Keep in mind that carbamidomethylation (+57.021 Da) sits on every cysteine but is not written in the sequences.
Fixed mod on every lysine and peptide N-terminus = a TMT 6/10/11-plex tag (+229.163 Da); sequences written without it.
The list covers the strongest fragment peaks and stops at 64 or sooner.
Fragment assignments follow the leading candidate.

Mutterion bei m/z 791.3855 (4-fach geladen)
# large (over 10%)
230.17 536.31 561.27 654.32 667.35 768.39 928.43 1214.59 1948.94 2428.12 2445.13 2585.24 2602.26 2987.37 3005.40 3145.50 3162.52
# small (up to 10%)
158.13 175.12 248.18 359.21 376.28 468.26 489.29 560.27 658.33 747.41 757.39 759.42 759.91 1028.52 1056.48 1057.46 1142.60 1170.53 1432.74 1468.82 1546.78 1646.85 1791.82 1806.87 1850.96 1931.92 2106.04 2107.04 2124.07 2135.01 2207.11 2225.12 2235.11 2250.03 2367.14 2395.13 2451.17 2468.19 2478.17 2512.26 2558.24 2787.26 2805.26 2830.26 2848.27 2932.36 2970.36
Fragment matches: 376.28: y_1, 536.31: y_2, 667.35: y_3, 768.39: y_4, 928.43: y_5, 1056.48: y_6, 1170.53: y_7, 1948.94: y_12, 2135.01: y_14, 2250.03: y_15, 2602.26: y_18, 359.21: b_1, 561.27: b_3, 658.33: b_4, 757.39: b_5, 1028.52: b_7, 1214.59: b_9, 2107.04: b_15, 2235.11: b_16, 2395.13: b_17, 2787.26: b_20, 1931.92: y_12-NH3, 2585.24: y_18-NH3, 2478.17: b_18-H2O, 2207.11: a_16, 2367.14: a_17, 3162.52: p, 468.26: int DPVR, 654.32: int PVRDAD, 230.17: whole tag
Proposed peptide: ESDPVRDADGKSYNNQCTMCK
Confidence: secure, 99%
Could also be: nothing close
Formula: C121[13C]12H215N34[15N]3O45S3 | Share of listed intensity explained: 70% | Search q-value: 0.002

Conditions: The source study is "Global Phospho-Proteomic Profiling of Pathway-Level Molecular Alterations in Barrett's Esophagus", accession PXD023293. Taxon: Homo sapiens. Recorded for this sample: material: esophageal biopsy; multiplexed: Barrett's esophagus, paired adjacent normal and non-Barrett's control biopsies. For digestion, trypsin was used. MS/MS acquired on Q Exactive HF-X. The software merged each recognised isotope cluster into one peak at charge 1.